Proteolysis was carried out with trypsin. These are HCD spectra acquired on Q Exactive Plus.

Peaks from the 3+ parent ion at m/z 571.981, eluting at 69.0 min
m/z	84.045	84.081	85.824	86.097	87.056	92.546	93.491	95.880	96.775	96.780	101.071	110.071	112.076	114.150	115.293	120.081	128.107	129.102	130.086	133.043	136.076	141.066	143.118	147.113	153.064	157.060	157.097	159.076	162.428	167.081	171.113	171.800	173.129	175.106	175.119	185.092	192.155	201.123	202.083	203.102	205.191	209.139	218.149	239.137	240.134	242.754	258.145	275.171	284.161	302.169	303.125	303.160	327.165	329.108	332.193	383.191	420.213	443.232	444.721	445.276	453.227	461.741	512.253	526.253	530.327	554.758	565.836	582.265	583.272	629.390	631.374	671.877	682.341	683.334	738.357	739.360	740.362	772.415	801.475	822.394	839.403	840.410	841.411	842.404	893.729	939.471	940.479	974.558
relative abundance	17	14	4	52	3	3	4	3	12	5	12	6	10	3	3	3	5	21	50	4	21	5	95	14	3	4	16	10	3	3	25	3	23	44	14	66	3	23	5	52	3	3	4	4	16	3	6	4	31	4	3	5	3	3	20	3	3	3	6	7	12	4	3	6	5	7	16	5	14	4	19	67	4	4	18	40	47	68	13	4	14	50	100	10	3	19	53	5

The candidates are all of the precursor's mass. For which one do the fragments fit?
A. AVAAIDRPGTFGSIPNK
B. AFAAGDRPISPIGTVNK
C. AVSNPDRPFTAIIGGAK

Option C. The b and y ion matches total 3 for A, 2 for B and 13 for C.

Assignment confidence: 99%
Peak labels: 147.113 is y1 | 218.149 is y2 | 275.171 is y3 | 332.193 is y4 | 445.276 is y5 | 629.390 is y7 | 974.558 is y10 | 565.836 is y11²⁺ | 671.877 is y13²⁺ | 772.415 is y15²⁺ | 171.113 is b2 | 258.145 is b3 | 740.362 is b7 | 129.102 is y1-H2O | 130.086 is y1-NH3 | 201.123 is y2-NH3 | 240.134 is b3-H2O | 143.118 is a2 | 84.081 is imm. K-NH3 | 86.097 is imm. L/I | 87.056 is imm. N | 120.081 is imm. F